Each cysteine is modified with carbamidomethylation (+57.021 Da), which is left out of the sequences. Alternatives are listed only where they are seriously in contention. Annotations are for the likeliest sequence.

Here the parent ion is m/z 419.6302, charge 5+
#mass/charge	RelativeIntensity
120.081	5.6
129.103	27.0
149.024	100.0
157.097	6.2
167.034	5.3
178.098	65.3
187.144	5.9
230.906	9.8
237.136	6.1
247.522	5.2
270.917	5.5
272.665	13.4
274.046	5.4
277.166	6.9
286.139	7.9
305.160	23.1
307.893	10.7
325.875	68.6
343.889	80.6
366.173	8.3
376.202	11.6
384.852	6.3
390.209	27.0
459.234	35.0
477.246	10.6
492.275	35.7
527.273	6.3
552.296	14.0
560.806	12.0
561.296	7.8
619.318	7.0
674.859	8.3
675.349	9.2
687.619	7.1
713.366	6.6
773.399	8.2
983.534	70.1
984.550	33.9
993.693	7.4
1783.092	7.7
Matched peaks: 390.209 (y3+ +TNR), 527.273 (y4+ +H), 773.399 (y6+ +VF), 983.534 (y8+ +PL), 492.275 (y8++), 560.806 (y9++ +H), 674.859 (y11++ +EV), 552.296 (y9-NH3++), 286.139 (int. GVE), 120.081 (imm F)
Peptide call: (ac)-YVATLGVEVHPLVFHTNR (prob. 0.90)
PTMs: acetylation on the N-terminus
Chemical formula: C97H148N26O26
Monoisotopic mass: 2093.1058 Da
Explained intensity: 24%
Cleavages seen: 6 of 17
From protein: GTP-binding nuclear protein Ran (RAN, P62826)
Order taken from the database: Y1-V7, E8-V9, P11-L12, V13-F14, T16-R18

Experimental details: Sample species: Homo sapiens. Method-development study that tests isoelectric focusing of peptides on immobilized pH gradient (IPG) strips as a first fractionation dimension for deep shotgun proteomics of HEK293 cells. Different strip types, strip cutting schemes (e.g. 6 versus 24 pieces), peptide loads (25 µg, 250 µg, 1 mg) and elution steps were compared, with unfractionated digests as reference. Conditions of this sample: run type: fraction series; strain: HEK293; material: cells; dose: 250 µg peptide; fraction: 05. The enzyme used for digestion was trypsin. The peptide ions were fragmented by HCD.